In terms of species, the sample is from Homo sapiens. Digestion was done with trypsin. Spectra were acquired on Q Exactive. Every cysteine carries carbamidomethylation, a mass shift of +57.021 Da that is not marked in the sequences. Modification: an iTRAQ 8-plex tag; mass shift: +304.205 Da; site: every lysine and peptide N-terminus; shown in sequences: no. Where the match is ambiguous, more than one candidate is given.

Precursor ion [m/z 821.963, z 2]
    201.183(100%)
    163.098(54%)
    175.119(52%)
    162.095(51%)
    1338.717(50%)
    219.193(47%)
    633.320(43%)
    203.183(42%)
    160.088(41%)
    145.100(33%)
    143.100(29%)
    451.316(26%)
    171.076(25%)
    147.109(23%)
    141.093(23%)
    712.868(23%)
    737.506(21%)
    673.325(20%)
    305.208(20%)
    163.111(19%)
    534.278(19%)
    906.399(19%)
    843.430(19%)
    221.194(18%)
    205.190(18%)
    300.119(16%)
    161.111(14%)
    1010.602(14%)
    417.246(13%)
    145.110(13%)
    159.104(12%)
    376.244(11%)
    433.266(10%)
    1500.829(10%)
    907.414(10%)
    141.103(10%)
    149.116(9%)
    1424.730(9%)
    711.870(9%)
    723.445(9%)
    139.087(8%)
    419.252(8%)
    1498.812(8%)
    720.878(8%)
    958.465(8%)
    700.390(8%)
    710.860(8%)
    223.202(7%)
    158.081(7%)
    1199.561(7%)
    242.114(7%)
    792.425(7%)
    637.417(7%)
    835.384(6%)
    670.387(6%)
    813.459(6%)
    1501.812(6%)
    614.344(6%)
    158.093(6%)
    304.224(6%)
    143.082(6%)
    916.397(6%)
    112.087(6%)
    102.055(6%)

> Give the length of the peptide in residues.
9 residues long.

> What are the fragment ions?
102.06 imm E, 112.09 imm R-NH3, 158.09 y1-NH3, 175.12 y1, 417.25 y3, 633.32 y5, 670.39 b7^2, 737.51 b1, 813.46 p-NH3^2, 835.38 y7, 906.40 y8, 1010.60 b4

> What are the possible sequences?
KASDSELER (prob. 0.99)